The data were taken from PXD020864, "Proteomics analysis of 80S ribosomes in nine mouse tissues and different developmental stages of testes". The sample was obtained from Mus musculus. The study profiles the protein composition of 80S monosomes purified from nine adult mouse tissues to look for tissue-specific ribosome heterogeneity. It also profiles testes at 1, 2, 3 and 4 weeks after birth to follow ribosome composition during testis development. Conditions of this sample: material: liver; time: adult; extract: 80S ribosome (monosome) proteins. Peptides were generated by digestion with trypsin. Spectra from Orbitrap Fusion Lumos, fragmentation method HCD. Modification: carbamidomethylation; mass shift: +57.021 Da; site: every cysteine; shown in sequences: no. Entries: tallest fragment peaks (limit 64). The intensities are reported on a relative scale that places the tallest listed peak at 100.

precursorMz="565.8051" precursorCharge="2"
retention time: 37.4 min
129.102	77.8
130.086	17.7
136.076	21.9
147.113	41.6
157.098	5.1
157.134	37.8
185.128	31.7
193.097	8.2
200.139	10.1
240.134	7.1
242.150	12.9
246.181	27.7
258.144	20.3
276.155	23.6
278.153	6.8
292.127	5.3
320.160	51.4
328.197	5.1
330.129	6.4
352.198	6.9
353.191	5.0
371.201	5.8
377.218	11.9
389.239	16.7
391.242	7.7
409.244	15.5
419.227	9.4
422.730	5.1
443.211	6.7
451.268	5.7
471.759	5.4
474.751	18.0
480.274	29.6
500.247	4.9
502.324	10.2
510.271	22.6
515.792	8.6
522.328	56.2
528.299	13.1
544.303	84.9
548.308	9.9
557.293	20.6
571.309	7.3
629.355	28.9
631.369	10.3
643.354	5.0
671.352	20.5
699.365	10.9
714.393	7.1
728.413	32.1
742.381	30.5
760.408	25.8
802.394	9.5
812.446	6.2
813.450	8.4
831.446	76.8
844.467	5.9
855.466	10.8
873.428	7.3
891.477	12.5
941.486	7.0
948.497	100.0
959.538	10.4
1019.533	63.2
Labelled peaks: 147.113 (y1), 276.155 (y2), 389.239 (y3), 502.324 (y4), 631.369 (y5), 760.408 (y6), 831.446 (y7), 959.538 (y8), 480.274 (y8^2), 515.792 (y9^2), 371.201 (b4), 500.247 (b5), 129.102 (y1-H2O), 130.086 (y1-NH3), 258.144 (y2-H2O), 471.759 (y8-NH3^2), 353.191 (b4-H2O), 419.227 (b8-H2O^2), 557.293 (prec-NH3^2), 330.129 (AEE internal), 443.211 (AEEI internal)
Best match: (carb)-GAKAEEILEK (probable)
Modifications: carbamylation on the N-terminus
Molecular formula: C48H83N13O18
Precursor error: -2.0 ppm
Matched intensity: 33%
Bond coverage: 9 of 9
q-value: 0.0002
Protein: Large ribosomal subunit protein uL5 (Rpl11, Q9CXW4)
Species: Mus musculus
Order not shown by the fragments: none